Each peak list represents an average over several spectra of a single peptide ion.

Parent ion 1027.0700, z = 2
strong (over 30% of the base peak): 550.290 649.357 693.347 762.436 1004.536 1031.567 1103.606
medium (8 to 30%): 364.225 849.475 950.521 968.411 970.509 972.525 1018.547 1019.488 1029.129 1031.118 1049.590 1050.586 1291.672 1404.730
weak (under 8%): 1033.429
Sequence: LHIGEVLSTVPTIGFNVEK, probability 0.99
Modified residues: none
Formula: C94H153N23O28
Backbone bonds with an ion: 9 of 18
Peak assignments:
  364.225 b3
  550.290 b5
  649.357 b6
  693.347 y6
  762.436 b7
  849.475 b8
  950.521 b9
  970.509 y18²⁺
  1004.536 y9
  1018.547 precursor-NH3²⁺
  1031.567 b10-H2O
  1049.590 b10
  1050.586 b10 isotope
  1103.606 y10
  1291.672 y12
  1404.730 y13

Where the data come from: The sample material stems from Zea mays. Dissociation method: CID.